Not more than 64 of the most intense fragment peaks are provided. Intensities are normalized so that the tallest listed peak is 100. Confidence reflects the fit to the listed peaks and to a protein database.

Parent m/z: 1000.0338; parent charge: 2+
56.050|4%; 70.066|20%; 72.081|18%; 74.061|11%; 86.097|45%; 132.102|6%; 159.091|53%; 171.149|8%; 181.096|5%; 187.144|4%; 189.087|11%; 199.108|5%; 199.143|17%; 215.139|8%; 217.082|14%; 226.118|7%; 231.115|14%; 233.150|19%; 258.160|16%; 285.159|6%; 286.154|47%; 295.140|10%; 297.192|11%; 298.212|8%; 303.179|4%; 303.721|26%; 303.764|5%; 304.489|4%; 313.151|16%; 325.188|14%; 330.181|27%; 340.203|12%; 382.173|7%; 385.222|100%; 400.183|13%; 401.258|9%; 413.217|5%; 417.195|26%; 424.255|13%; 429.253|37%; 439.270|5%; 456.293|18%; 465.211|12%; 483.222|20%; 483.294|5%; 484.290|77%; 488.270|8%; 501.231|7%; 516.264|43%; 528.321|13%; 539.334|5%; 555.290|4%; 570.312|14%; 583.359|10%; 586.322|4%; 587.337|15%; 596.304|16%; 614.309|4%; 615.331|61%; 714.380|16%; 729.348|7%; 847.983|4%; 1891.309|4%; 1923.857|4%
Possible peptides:
  VVWVMVPAGVPTNSTIDTL: 60%
Peak assignments:
- y1, 132.102
- y2, 233.150
- b2, 199.143
- b3, 385.222
- b4, 484.290
- b5, 615.331
- y2-H2O, 215.139
- a2, 171.149
- a4, 456.293
- a5, 587.337
- int(PT-H2O), 181.096
- int(ST), 189.087
- int(PT), 199.108
- int(DT), 217.082
- int(PAG), 226.118
- int(VM), 231.115
- int(VW-CO), 258.160
- int(VW), 286.154
- int(PTN-H2O), 295.140
- int(PTN), 313.151
- int(VPAG), 325.188
- int(VMV), 330.181
- int(PTNS), 400.183
- int(WVM), 417.195
- int(PTNST), 501.231
- int(VWVM), 516.264
- int(PTNSTI), 614.309
- imm. P, 70.066
- imm. V, 72.081
- imm. T, 74.061
- imm. L/I, 86.097
- imm. W, 159.091

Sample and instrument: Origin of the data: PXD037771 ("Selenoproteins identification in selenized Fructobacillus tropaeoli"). Origin (species): Fructobacillus tropaeoli. Conditions of this sample: strain: CRL 2034; material: cell-free extract; medium: MRSf; time: 24 h growth; extract: size-exclusion chromatography selenium peak fraction, trypsin digest. Proteolytic enzyme: trypsin. Mass spectrometer: Q Exactive HF. Fragmentation method: HCD.